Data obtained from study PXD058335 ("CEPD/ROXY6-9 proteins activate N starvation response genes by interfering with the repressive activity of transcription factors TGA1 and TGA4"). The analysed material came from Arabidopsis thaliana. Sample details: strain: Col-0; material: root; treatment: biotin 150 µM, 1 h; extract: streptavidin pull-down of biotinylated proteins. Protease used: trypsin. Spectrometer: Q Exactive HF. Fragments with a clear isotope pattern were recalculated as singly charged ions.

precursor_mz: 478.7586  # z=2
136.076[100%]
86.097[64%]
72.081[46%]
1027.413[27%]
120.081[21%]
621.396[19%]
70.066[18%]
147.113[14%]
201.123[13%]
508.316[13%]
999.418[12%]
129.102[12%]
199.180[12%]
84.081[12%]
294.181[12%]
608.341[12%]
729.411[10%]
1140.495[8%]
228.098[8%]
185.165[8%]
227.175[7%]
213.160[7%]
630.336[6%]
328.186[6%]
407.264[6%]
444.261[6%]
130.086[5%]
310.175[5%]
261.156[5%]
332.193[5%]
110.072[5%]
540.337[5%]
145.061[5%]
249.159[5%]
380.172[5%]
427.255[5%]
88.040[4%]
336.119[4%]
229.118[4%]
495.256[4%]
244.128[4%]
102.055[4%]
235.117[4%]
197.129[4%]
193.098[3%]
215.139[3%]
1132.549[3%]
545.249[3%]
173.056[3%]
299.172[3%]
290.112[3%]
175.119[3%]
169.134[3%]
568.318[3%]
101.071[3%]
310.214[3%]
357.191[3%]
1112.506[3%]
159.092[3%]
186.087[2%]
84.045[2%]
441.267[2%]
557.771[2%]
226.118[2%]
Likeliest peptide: DGYLTLFK, firm
Chemical formula: C46H69N9O13
Calculated mass: 955.5015 Da
Precursor mass error: +1.2 ppm
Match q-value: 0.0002
Annotation:
| m/z | ion |
|---|---|
| 136.076 | Y immonium |
| 86.097 | L/I immonium |
| 120.081 | F immonium |
| 621.396 | y(5) |
| 147.113 | y(1) |
| 508.316 | y(4) |
| 129.102 | y(1)-H2O |
| 84.081 | K-NH3 immonium |
| 294.181 | y(2) |
| 407.264 | y(3) |
| 130.086 | y(1)-NH3 |
| 145.061 | a(2) |
| 88.040 | a(1) |
| 336.119 | b(3) |
| 197.129 | int(LT-H2O) |
| 215.139 | int(LT) |
| 173.056 | b(2) |